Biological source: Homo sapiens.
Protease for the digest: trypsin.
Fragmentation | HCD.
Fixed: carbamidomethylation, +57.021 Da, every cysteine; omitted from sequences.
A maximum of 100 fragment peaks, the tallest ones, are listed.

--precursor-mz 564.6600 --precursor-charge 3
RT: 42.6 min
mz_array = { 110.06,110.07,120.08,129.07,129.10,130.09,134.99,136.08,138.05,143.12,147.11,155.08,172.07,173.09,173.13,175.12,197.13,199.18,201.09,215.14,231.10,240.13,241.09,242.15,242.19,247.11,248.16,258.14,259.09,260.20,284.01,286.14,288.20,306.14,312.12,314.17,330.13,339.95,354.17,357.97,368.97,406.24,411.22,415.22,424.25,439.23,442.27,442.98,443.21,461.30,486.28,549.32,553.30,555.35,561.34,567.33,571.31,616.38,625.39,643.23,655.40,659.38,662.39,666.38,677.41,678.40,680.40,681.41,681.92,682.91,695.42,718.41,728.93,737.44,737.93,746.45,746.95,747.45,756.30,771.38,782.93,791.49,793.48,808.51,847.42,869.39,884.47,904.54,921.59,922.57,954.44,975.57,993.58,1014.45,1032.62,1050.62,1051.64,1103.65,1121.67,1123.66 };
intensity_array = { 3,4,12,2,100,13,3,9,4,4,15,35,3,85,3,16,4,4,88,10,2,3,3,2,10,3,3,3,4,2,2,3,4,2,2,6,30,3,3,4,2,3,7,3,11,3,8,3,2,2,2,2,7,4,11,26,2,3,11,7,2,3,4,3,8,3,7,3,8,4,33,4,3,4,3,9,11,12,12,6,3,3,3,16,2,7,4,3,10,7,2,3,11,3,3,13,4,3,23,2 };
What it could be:
#1 AEELKAELLKRYTK (prob. 99%)
Mods: none | Calculated monoisotopic mass: 1690.9618 Da | Mass error: -2.1 ppm | Bond coverage: 12 of 13 | Protein: STAM-binding protein (STAMBP, O95630) | Protein's organism: Homo sapiens | Order not shown by the fragments: A1-E2
Assignments: 129.10 = y1-H2O; 130.09 = y1-NH3; 136.08 = imm. Y; 147.11 = y1; 173.09 = a2; 201.09 = b2; 231.10 = EE-CO internal; 242.19 = LK internal; 248.16 = y2; 259.09 = EE internal; 312.12 = b3-H2O; 314.17 = AEL internal; 330.13 = b3; 411.22 = y3; 415.22 = a4; 442.27 = ELKA internal; 443.21 = b4; 461.30 = y7++; 549.32 = y4-H2O; 553.30 = b5-H2O; 561.34 = y9++; 567.33 = y4; 571.31 = b5; 616.38 = y10-H2O++; 625.39 = y10++; 677.41 = y5-H2O; 678.40 = y5-NH3; 681.92 = y11++; 695.42 = y5; 737.44 = y12-H2O++; 737.93 = y12-NH3++; 746.45 = y12++; 746.95 = y12++ iso1; 747.45 = y12++ iso2; 771.38 = b7; 791.49 = y6-NH3; 808.51 = y6; 884.47 = b8; 921.59 = y7; 1032.62 = y8-H2O; 1050.62 = y8; 1103.65 = y9-H2O; 1121.67 = y9